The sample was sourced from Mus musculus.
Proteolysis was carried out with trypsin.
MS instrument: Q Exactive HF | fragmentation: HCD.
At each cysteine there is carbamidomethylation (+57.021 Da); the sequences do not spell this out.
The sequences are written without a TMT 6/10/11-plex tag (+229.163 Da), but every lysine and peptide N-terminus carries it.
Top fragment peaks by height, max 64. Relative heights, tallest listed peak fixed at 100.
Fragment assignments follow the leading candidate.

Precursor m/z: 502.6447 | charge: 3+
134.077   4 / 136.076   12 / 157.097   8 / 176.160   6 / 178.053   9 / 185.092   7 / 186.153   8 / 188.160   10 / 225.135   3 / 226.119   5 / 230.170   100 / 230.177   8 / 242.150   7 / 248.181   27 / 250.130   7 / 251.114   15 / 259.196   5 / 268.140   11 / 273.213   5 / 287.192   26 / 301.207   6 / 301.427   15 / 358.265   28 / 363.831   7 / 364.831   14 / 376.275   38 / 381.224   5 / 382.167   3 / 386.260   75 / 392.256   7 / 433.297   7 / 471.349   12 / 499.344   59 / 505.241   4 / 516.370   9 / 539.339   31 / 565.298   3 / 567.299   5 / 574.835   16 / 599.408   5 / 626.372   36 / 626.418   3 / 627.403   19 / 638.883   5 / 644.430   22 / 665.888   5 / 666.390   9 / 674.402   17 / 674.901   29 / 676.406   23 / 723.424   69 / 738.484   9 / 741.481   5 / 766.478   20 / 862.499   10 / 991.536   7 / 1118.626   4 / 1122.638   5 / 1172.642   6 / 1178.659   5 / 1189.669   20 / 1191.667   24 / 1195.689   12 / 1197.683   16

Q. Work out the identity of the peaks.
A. 376.275 -> y1 +K; 539.339 -> y2 +Y; 626.372 -> y3 +S; 723.424 -> y4 +P; 287.192 -> b1 +G; 386.260 -> b2 +V; 499.344 -> b3 +L; 627.403 -> b4 +Q; 392.256 -> b5^2+ +R; 862.499 -> y5-NH3; 766.478 -> b5-NH3; 259.196 -> a1; 358.265 -> a2; 471.349 -> a3; 599.408 -> a4; 157.097 -> internal PS-CO; 185.092 -> internal PS; 242.150 -> internal LQ; 136.076 -> imm(Y); 230.170 -> tag ion

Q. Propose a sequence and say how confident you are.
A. GVLQRPSYK, probability 0.99

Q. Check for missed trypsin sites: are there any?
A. No missed cleavages.

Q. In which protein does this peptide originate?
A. Segment polarity protein dishevelled homolog DVL-3 (Dvl3, Q61062), residues 35 to 43.

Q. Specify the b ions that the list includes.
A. b1, b2, b3, b4 and b5.

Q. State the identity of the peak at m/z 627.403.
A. m/z 627.403 represents b4, namely the first 4 residues (GVLQ), charge 1+.